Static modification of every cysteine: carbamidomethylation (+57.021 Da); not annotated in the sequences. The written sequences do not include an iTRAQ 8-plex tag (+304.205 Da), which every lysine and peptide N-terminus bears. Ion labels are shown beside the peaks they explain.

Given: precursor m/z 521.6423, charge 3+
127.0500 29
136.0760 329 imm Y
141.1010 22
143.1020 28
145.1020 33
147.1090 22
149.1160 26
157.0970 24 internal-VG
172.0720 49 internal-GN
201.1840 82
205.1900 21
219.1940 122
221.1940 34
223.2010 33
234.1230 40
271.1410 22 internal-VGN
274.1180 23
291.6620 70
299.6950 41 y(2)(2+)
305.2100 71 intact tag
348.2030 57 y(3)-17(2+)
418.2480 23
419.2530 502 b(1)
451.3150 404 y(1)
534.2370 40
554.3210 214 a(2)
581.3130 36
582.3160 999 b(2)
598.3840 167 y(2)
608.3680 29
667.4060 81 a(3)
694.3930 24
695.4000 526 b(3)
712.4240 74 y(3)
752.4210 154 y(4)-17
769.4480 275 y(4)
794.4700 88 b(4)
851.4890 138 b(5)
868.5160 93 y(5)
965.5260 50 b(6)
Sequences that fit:
1. NYLVGNFK | high
Calculated mass: 1561.9078 Da; Mass error: -1.7 ppm; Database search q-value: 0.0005; From protein: Cytochrome b5 (PHATRDRAFT_30770, B7GCG7); Location: 79-86; Order taken from the database: none

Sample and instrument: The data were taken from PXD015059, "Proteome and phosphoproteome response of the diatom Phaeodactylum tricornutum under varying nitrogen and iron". The material is from Phaeodactylum tricornutum. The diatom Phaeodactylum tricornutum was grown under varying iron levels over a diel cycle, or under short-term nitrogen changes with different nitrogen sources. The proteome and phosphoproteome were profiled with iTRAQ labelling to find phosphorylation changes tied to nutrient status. Sample conditions: material: cells. Enzyme: trypsin. What were the spectra measured on? LTQ Orbitrap Velos.